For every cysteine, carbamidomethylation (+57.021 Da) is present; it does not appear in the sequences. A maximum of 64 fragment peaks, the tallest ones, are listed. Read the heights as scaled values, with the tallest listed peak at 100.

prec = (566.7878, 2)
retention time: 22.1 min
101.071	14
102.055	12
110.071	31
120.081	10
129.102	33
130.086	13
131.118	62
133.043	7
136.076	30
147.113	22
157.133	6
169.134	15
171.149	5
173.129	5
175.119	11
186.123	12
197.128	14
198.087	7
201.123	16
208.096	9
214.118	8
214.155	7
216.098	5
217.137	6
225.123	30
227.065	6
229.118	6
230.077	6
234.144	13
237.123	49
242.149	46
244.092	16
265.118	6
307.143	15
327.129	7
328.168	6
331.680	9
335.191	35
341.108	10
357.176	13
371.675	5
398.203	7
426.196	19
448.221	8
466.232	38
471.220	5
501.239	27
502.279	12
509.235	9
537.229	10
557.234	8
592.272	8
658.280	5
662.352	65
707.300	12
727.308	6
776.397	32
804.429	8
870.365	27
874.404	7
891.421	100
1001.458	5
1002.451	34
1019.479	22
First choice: LQDNETTRR (secure, 98%)
PTMs: none
Elemental formula: C44H77N17O18
Theoretical neutral mass: 1131.5632 Da
Error: -1.9 ppm
Matched intensity: 40%
Bonds covered: 5 of 8
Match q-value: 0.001
From protein: LOW QUALITY PROTEIN: centrosomal protein of 128 kDa-like (LOC116302586, A0A6P8ILW5)
Location: 388-396
Observed mass: 1131.561 Da
Ions assigned: 175.119 is y1, 662.352 is y5, 331.680 is y5 2+, 776.397 is y6, 891.421 is y7, 1019.479 is y8, 242.149 is b2, 357.176 is b3, 471.220 is b4, 874.404 is y7-NH3, 1001.458 is y8-H2O, 1002.451 is y8-NH3, 501.239 is y8-H2O 2+, 225.123 is b2-NH3, 214.155 is a2, 101.071 is imm Q, 102.055 is imm E

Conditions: Sample organism: Actinia fragacea. Sample conditions: material: nematocysts; extract: SDT buffer protein extract, trypsin digest. The proteins were cleaved with trypsin. These spectra were measured on Q Exactive HF.